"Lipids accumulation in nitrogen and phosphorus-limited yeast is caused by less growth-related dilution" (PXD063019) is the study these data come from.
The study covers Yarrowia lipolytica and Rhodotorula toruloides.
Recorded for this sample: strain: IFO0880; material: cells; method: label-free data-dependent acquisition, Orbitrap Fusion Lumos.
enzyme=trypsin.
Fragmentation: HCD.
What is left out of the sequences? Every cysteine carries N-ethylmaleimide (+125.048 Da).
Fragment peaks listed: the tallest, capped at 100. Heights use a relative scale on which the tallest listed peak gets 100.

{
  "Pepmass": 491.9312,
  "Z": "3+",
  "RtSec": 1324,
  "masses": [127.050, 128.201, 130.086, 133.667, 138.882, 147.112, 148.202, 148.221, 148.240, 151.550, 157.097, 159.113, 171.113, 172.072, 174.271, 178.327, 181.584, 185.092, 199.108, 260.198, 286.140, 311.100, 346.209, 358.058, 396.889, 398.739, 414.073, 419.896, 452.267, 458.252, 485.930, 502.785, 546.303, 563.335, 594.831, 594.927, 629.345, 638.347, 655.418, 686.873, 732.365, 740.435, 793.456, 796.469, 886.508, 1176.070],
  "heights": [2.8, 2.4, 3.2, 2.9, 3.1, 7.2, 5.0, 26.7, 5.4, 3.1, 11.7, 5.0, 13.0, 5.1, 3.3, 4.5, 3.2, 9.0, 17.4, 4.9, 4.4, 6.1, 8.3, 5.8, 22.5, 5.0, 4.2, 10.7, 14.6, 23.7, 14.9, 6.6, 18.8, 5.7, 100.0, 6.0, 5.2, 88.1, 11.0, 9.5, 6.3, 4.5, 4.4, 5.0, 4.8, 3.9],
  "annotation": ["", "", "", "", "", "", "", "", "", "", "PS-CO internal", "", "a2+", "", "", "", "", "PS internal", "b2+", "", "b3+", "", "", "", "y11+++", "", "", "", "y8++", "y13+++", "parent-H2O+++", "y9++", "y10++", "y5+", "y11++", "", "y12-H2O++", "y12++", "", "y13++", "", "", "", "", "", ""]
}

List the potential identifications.
TPSPSTPSRPPPPR (confidence 99%)